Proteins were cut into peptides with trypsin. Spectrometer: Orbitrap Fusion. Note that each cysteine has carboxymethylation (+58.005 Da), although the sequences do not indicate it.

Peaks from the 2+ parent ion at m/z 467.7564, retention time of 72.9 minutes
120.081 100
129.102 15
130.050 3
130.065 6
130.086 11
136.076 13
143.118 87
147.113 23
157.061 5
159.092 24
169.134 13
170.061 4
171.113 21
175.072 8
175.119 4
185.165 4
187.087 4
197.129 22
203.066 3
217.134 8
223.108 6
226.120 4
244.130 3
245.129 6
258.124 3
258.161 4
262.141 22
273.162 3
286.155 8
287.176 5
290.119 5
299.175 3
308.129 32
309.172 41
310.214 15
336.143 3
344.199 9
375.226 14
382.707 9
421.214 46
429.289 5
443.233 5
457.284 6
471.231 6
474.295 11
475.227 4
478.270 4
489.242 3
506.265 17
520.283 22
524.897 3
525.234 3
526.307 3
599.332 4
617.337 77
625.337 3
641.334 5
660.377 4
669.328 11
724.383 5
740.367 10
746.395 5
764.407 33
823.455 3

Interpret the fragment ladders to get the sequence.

The precursor has m/z 467.7564 and charge 2+, which gives a neutral mass of 933.498 Da.

For the y series, read from the C-terminus and start from water plus a proton (19.018):
y1 147.113: +128.095 = K
y2 308.129: +161.016 = C(+58.01)
y3 421.214: +113.085 = L/I
y4 520.283: +99.069 = V
y5 617.337: +97.054 = P
y6 764.407: +147.070 = F
From: last y ion; to: whole peptide (MH+); difference: 170.10 = possibly A + V, or G + L/I

Together the steps give [gap 170.10]FPVLCK, with each open stretch written as its mass. I and L are not distinguished.

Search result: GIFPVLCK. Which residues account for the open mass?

170.10 Da is GI, whose residues add up to 170.106.
Whole peptide: calculated 933.499 Da, measured 933.498.

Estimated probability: 99%
Fragment ions: 120.081 = imm(F) | 129.102 = y1-H2O | 130.086 = y1-NH3 | 143.118 = a2 | 147.113 = y1 | 169.134 = internal PV-CO | 171.113 = b2 | 197.129 = internal PV | 217.134 = internal FP-CO | 245.129 = internal FP | 290.119 = y2-H2O | 308.129 = y2 | 309.172 = y5(2+) | 310.214 = internal PVL | 344.199 = internal FPV | 382.707 = y6(2+) | 421.214 = y3 | 457.284 = internal IFPV | 471.231 = internal PVLC | 520.283 = y4 | 617.337 = y5 | 764.407 = y6